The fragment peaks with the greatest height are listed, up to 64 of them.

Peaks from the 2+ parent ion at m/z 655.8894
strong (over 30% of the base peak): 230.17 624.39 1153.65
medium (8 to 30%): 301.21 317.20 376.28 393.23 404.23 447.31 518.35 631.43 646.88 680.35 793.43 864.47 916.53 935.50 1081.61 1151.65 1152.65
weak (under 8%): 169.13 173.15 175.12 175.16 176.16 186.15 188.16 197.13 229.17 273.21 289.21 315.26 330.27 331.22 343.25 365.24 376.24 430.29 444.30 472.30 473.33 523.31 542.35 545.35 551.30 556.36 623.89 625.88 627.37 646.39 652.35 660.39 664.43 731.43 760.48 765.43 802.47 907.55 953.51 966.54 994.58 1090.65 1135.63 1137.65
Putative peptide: [TMT6plex]-SSFELAAK[TMT6plex]
Match confidence: almost certain, 99%
Other candidates: none close
Calculated monoisotopic mass: 1309.7647 Da; Precursor error: -0.4 ppm; Matched intensity: 49%; Protein match: Aspartate carbamoyltransferase catalytic subunit (pyrB, Q31QG7); Taxon: Synechococcus elongatus; Neutral mass: 1309.764 Da; Order not fixed by the main ion series: none
Peak identities:
| m/z | ion |
|---|---|
| 230.17 | intact tag |
| 289.21 | a1+ |
| 317.20 | b1+ |
| 376.24 | a2+ |
| 376.28 | y1+ |
| 404.23 | b2+ |
| 430.29 | y2-NH3+ |
| 447.31 | y2+ |
| 518.35 | y3+ |
| 523.31 | a3+ |
| 551.30 | b3+ |
| 631.43 | y4+ |
| 646.88 | precursor-H2O++ |
| 652.35 | a4+ |
| 680.35 | b4+ |
| 760.48 | y5+ |
| 765.43 | a5+ |
| 793.43 | b5+ |
| 864.47 | b6+ |
| 907.55 | y6+ |
| 935.50 | b7+ |
| 994.58 | y7+ |

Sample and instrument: Organism of origin: Synechococcus elongatus PCC 7942 = FACHB-805. Sample details: strain: PCC 7942; time: dusk; extract: insoluble pellet fraction. The enzyme used for digestion was trypsin. Spectra were recorded on Orbitrap Fusion Lumos using HCD fragmentation.